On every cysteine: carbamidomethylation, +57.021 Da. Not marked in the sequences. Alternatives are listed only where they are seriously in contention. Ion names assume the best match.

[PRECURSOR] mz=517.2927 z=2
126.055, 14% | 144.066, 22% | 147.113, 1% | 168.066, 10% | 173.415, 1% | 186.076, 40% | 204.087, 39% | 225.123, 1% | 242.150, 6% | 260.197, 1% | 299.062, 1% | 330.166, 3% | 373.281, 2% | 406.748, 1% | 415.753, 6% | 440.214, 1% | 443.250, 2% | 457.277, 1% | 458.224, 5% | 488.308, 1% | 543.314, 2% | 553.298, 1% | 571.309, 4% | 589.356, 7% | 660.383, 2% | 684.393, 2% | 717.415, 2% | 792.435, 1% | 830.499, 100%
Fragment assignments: none
Leading candidate: unidentified

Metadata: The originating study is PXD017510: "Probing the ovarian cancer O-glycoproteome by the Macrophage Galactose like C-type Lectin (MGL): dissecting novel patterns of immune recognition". The sample was obtained from Homo sapiens. Digest: trypsin. Instrument: Orbitrap Fusion; fragmentation: HCD.